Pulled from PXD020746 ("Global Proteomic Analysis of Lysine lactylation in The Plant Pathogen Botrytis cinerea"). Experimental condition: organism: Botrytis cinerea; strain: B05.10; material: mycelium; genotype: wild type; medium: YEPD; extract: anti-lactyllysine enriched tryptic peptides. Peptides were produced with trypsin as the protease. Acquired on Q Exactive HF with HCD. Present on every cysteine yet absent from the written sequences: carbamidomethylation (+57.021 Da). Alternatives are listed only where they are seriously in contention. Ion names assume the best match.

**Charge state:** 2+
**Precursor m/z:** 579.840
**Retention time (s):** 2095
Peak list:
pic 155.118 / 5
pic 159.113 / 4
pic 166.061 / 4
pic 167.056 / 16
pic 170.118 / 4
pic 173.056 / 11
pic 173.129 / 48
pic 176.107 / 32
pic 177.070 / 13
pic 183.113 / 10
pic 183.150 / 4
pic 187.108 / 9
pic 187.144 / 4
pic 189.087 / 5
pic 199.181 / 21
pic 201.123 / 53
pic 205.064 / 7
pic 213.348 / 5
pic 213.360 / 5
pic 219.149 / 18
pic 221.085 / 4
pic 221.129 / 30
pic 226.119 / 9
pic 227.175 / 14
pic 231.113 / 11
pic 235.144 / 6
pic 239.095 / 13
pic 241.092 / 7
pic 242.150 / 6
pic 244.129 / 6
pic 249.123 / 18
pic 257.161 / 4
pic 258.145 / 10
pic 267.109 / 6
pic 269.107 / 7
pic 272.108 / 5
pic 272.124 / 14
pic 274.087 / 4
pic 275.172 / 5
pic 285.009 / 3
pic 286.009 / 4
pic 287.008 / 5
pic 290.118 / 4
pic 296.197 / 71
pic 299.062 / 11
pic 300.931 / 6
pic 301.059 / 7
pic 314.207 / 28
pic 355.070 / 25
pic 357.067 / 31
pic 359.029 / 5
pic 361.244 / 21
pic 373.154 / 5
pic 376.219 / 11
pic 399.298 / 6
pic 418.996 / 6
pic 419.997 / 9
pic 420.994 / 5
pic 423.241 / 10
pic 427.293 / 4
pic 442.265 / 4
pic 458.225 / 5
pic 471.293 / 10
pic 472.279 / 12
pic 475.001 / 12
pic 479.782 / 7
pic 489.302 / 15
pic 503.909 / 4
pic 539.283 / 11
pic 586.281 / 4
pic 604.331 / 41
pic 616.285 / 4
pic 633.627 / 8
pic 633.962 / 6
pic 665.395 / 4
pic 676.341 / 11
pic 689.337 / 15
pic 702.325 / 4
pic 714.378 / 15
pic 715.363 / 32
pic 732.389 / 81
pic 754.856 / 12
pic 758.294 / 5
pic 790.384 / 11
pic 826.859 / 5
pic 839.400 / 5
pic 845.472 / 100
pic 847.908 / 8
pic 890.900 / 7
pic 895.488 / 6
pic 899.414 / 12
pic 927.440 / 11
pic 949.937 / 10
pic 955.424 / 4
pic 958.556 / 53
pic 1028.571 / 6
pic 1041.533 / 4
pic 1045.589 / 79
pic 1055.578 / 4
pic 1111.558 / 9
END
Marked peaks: a2 173.129; b2-H2O 183.113; internal LL-CO 199.181; b2 201.123; internal LL 227.175; internal LQ 242.150; internal QK 257.161; b3-H2O 296.197; b3 314.207; y2 361.244; a4 399.298; y6^2 423.241; b4 427.293; internal SLLQ 442.265; y3-H2O 471.293; y3-NH3 472.279; y7^2 479.782; y3 489.302; y4 604.331; y5-H2O 714.378; y5-NH3 715.363; y5 732.389; y6 845.472; y7 958.556; y8-NH3 1028.571; y8 1045.589
Sequences that fit:
1) ISLLQDQKK[+86.0368] | probable
Modified residues: hydroxyisobutyrylation on K9
Chemical formula: C51H91N13O17
Explained intensity: 54%
Backbone bonds with an ion: 7 of 8
Measured neutral mass: 1157.665 Da